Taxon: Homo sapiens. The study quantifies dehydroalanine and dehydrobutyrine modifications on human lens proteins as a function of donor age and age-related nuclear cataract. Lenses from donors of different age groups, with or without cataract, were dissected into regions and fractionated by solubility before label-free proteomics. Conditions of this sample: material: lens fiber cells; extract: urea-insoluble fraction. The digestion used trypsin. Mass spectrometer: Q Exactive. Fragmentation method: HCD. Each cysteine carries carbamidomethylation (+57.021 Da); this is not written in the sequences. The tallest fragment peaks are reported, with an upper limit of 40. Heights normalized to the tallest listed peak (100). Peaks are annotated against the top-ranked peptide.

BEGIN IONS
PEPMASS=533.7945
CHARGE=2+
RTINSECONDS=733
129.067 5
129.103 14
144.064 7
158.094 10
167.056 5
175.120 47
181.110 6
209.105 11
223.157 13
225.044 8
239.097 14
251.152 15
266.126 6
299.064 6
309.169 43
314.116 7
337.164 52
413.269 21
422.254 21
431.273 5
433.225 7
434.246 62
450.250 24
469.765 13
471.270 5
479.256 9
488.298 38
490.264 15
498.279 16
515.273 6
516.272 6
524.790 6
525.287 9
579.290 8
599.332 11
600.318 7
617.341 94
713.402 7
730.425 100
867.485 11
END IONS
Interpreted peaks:
175.12,y(1)+ +R
431.27,y(4)+ +GAK
488.30,y(5)+ +G
617.34,y(6)+ +Q(deam)
730.43,y(7)+ +L
867.49,y(8)+ +H
434.25,y(8)++
469.77,y(9)++ +A
498.28,y(10)++ +G
129.07,b(2)+ +AG
337.16,b(4)+ +AH
450.25,b(5)+ +L
579.29,b(6)+ +Q(deam)
158.09,y(1)-NH3+
471.27,y(5)-NH3+
600.32,y(6)-NH3+
713.40,y(7)-NH3+
309.17,a(4)+
422.25,a(5)+
524.79,precursor-H2O++
181.11,int AH-CO
209.11,int AH
223.16,int HL-CO
251.15,int HL
266.13,int GAH
Sequences that fit:
  AGAHLQ(deam)GGAKR - 0.99
Modified residues: deamidation on Q6; Theoretical neutral mass: 1065.5679 Da; Mass error: +6.1 ppm; Cleavages seen: 8 of 10; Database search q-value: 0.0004; Residues the ladder does not order: G8-K10